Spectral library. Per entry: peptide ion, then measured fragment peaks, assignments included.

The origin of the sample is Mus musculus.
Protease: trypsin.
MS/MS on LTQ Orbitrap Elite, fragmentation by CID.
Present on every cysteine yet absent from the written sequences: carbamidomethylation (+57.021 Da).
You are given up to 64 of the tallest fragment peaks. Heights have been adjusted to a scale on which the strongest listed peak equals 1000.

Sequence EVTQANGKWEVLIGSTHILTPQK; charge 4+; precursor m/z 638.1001
[173.456, 138];
[186.123, 35] int(GK);
[214.118, 40];
[361.188, 48];
[436.595, 32] y12+++;
[436.929, 46] y12+++ iso1;
[469.280, 30] y8++;
[473.271, 28] y4;
[511.254, 38] b5-H2O;
[512.796, 99] y9++;
[532.296, 33] y10-H2O++;
[541.305, 773] y10++;
[563.269, 88] b10-H2O++;
[574.651, 31];
[581.069, 31] y21++++;
[581.324, 43] y21++++ iso1;
[581.571, 50] y21++++ iso2;
[597.847, 544] y11++;
[603.303, 31];
[607.084, 29];
[607.309, 263];
[607.558, 347];
[607.808, 283];
[612.804, 236] b11-H2O++;
[613.307, 249] b11-H2O++ iso1;
[614.396, 41];
[615.299, 158];
[615.553, 178];
[615.802, 193];
[625.084, 28];
[629.100, 73];
[629.346, 111];
[629.595, 180];
[631.977, 31];
[654.389, 247] y12++;
[669.347, 357] b12-H2O++;
[674.379, 51] y18+++;
[674.716, 81] y18+++ iso1;
[678.350, 62] b12++;
[694.340, 44];
[698.058, 75] y19+++;
[703.924, 171] y13++;
[725.891, 244] b13-H2O++;
[726.391, 280] b13-H2O++ iso1;
[734.899, 36] b13++;
[748.030, 95];
[748.702, 198];
[750.685, 30];
[751.034, 36];
[754.398, 55] b14-H2O++;
[758.693, 70];
[759.021, 108];
[774.427, 113] y21+++;
[775.882, 130];
[776.375, 173];
[788.710, 104];
[789.037, 219];
[810.410, 28] b8-H2O;
[849.412, 652];
[849.913, 1000];
[851.428, 45];
[904.442, 37];
[1125.536, 63] b10-H2O;
[1224.607, 58] b11-H2O
Match confidence: firm, 99%